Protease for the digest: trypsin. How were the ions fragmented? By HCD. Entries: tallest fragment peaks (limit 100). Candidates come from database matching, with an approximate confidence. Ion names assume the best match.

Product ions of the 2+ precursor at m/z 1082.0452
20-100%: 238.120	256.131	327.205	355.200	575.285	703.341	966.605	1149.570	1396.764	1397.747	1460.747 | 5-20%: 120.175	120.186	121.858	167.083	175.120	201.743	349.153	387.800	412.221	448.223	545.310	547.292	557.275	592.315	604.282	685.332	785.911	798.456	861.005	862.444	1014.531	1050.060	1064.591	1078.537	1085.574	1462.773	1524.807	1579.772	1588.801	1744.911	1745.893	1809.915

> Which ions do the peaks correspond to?
175.12	y1
545.31	y4
862.44	y7
1078.54	y9
1149.57	y10
1460.75	y13
1588.80	y14
256.13	b3
355.20	b4
412.22	b5
575.29	b6
703.34	b7
1014.53	b10
1085.57	b11
798.46	y7-CH4SO
1524.81	y14-CH4SO
785.91	y14-H2O²⁺
167.08	b2-H2O
238.12	b3-H2O
557.28	b6-H2O
685.33	b7-H2O
327.21	a4
547.29	a6
349.15	internal GYQ
448.22	internal VGYQ

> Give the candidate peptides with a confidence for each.
PSAVGYQPTLATDM[Oxidation]GLLQER, 99%

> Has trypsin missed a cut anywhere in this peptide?
The peptide contains none.

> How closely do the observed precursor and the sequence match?
From the calculated m/z, 1082.0412, an error of +3.7 ppm follows.

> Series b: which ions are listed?
b3, b4, b5, b6, b7, b10 and b11.

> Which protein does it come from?
ATP synthase subunit beta, mitochondrial (ATP2, P00830), residues 309 to 328.